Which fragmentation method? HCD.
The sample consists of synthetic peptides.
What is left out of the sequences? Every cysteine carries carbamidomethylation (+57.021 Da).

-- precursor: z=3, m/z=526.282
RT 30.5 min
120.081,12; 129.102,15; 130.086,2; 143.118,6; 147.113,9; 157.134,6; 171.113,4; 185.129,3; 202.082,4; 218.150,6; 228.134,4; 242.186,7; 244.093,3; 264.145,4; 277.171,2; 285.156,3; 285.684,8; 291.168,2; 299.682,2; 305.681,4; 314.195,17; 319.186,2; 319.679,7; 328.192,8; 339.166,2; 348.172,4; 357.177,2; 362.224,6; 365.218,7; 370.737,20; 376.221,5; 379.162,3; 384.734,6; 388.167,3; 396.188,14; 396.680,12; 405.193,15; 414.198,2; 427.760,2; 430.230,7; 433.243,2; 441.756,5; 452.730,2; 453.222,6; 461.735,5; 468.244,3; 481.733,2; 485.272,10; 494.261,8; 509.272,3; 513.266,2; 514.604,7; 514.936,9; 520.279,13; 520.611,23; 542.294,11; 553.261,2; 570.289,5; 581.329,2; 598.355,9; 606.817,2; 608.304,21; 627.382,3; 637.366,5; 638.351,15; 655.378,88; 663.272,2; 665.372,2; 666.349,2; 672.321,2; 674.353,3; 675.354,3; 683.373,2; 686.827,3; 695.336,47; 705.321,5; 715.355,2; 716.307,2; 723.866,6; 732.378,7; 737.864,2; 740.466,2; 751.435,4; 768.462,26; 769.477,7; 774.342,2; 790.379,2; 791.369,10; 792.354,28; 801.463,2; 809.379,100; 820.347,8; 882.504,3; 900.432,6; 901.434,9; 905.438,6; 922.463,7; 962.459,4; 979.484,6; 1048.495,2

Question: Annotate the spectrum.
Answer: immonium F at 120.081 | y1-H2O at 129.102 | y1-NH3 at 130.086 | internal-LG-CO at 143.118 | y1 at 147.113 | internal-LG at 171.113 | internal-NS at 202.082 | y2 at 218.150 | internal-NL at 228.134 | b2 at 242.186 | internal-EN at 244.093 | internal-NLG at 285.156 | b5-NH3²⁺ at 291.168 | b5²⁺ at 299.682 | b6-H2O²⁺ at 319.186 | b6-NH3²⁺ at 319.679 | b6²⁺ at 328.192 | y6-H2O²⁺ at 339.166 | y6²⁺ at 348.172 | internal-ENL at 357.177 | y3 at 365.218 | b7-NH3²⁺ at 376.221 | b7²⁺ at 384.734 | y7-H2O²⁺ at 396.188 | y7-NH3²⁺ at 396.680 | y7²⁺ at 405.193 | internal-ENLG at 414.198 | b8-NH3²⁺ at 433.243 | b8²⁺ at 441.756 | y8-H2O²⁺ at 452.730 | y8-NH3²⁺ at 453.222 | y8²⁺ at 461.735 | b4-NH3 at 468.244 | y9-NH3²⁺ at 481.733 | b4 at 485.272 | y4 at 494.261 | prec-H2O³⁺ at 520.279 | prec-NH3³⁺ at 520.611 | b10²⁺ at 542.294 | b5-NH3 at 581.329 | b5 at 598.355 | b11²⁺ at 606.817 | y5 at 608.304 | a6 at 627.382 | b6-H2O at 637.366 | b6-NH3 at 638.351 | b6 at 655.378 | y6 at 695.336 | y13-NH3²⁺ at 723.866 | y13²⁺ at 732.378 | a7 at 740.466 | b7-NH3 at 751.435 | b7 at 768.462 | y7-H2O at 791.369 | y7-NH3 at 792.354 | y7 at 809.379 | b8 at 882.504 | y8-NH3 at 905.438 | y8 at 922.463 | y9-NH3 at 962.459 | y9 at 979.484

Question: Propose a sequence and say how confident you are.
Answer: LKENLGINSNEFAK (prob. 99%)

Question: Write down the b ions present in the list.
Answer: b2, b4, b5, b6, b7, b8, b10 and b11.

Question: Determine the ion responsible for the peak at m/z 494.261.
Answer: The ion at m/z 494.261 is y4, corresponding to the last 4 residues (EFAK), charge 1+.

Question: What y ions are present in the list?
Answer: y1, y2, y3, y4, y5, y6, y7, y8, y9 and y13.

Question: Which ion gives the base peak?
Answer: The peak at m/z 809.379 is assigned to y7, which represents the last 7 residues (NSNEFAK), charge 1+.